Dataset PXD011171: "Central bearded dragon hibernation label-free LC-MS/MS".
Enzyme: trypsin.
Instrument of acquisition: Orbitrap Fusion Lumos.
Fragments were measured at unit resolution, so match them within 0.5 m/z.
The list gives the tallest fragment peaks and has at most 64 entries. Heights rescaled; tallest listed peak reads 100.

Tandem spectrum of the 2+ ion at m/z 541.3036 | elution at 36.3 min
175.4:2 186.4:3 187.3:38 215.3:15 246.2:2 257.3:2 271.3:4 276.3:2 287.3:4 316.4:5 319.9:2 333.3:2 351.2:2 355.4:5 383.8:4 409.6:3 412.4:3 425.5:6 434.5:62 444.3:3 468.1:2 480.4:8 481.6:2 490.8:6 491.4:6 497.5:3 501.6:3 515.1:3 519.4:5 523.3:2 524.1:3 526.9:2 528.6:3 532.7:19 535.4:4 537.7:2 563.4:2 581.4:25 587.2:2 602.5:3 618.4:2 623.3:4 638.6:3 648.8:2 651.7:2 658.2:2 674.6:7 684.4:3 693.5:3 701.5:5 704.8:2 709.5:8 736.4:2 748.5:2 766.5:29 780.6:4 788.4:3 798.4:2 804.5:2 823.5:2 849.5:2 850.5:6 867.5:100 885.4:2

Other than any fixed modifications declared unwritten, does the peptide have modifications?
No, nothing to report.

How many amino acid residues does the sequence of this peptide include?
10 amino acid residues.

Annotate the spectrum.
333.3 is y3 +ASR, 480.4 is y4 +F, 581.4 is y5 +T, 709.5 is y6 +K, 766.5 is y7 +G, 867.5 is y8 +T, 434.5 is y8++, 215.3 is b2 +TI, 602.5 is b6, 563.4 is y5-H2O, 748.5 is y7-H2O, 849.5 is y8-H2O, 850.5 is y8-NH3, 187.3 is a2, 532.7 is precursor-H2O++, 481.6 is y4 M+1

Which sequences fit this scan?
TITGKTFASR (prob. 0.99)

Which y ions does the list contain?
y3, y4, y5, y6, y7 and y8.

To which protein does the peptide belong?
Arp2/3 complex 34 kDa subunit (ARPC2, A0A6J0UJ13), residues 291 to 300.

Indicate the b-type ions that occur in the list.
b2 and b6.

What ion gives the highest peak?
The annotation at m/z 867.5 is y8, which stands for the last 8 residues (TGKTFASR), charge 1+.